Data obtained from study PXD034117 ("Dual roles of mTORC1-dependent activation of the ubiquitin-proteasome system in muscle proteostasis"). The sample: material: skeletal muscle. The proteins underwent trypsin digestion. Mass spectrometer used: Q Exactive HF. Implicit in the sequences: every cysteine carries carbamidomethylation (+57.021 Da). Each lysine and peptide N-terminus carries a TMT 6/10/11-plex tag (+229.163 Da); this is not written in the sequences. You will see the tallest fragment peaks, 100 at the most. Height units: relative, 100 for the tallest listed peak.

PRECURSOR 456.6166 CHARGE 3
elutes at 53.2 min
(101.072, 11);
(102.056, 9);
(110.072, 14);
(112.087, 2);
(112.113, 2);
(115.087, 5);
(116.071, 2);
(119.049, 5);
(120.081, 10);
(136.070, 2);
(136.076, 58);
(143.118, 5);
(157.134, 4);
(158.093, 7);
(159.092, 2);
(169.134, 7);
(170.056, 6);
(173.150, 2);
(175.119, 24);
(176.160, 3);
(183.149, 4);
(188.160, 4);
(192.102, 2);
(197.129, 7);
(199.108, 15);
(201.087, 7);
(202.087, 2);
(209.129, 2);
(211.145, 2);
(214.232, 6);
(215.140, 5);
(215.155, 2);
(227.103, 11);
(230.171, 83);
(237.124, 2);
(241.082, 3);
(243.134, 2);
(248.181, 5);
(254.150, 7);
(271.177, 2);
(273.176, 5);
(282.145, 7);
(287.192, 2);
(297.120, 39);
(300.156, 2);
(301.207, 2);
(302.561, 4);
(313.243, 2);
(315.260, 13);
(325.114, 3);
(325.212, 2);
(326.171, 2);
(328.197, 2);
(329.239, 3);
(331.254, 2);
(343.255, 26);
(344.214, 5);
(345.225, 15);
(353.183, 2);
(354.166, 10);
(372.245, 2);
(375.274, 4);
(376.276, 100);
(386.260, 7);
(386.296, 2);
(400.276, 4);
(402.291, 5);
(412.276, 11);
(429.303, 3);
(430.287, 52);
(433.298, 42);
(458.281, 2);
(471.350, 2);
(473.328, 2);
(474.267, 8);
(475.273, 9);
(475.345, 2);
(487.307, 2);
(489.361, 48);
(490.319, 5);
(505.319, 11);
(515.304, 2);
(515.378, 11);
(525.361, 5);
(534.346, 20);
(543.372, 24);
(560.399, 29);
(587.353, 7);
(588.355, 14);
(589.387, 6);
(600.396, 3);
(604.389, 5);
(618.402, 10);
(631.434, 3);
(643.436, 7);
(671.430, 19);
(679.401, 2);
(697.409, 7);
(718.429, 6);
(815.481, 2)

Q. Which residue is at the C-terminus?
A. Lysine (K).

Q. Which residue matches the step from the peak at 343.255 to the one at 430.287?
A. Between the peaks lies a gap of 87.032, matching serine (S), for which the residue mass is 87.032.

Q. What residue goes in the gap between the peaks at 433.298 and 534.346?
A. Peak-to-peak difference 101.048; matches threonine (T), residue mass 101.048.

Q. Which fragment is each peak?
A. 376.276: y1; 230.171: intact tag; 136.076: imm Y; 430.287: b2; 433.298: y2; 343.255: b1; 543.372: b3; 534.346: y3; 671.430: b4; 315.260: a1; 101.072: imm Q; 515.378: a3; 412.276: b2-H2O; 697.409: y4; 643.436: a4; 525.361: b3-H2O; 402.291: a2; 679.401: y4-H2O

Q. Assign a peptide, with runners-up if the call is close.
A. ISLQYTGK
Est. probability: 99%